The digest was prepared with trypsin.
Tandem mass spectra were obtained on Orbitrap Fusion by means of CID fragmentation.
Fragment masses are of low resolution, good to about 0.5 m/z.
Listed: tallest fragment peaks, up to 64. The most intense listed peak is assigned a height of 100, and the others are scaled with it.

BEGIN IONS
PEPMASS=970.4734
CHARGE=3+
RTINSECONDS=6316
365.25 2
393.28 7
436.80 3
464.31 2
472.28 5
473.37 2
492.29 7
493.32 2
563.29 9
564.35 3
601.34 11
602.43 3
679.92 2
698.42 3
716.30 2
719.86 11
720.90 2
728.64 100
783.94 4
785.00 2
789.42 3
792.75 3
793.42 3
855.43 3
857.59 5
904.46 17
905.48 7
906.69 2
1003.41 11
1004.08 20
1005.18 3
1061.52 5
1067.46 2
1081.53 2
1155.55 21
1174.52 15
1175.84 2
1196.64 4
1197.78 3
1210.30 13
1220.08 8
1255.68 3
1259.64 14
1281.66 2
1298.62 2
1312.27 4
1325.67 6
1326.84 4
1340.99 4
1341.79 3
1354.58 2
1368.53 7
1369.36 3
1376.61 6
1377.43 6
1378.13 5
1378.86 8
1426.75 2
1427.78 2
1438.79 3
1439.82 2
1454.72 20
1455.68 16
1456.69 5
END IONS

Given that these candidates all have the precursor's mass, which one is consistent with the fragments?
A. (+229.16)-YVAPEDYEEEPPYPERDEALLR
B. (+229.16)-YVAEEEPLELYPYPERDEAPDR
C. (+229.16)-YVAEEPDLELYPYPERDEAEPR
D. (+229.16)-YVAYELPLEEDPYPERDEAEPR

A, namely (+229.16)-YVAPEDYEEEPPYPERDEALLR.

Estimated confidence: very high, 99%
Identified fragments: y4 472.28, y5 601.34, y7^2 436.80, y12^2 728.64, y13^2 792.75, y14^2 857.59, y16^2 1003.41, y19^2 1174.52, b1 393.28, b2 492.29, b3 563.29, b5 789.42, b6 904.46, b8 1196.64, b9 1325.67, b10 1454.72, y6-H2O 698.42, y7-NH3 855.43, y9-NH3 1081.53, y13-H2O^2 783.94, y12-NH3^2 or y12-H2O^2 719.86, y4 isotope 473.37, b2 isotope 493.32, b3 isotope 564.35, y5 isotope 602.43, b6 isotope 905.48, b8 isotope 1197.78, b9 isotope 1326.84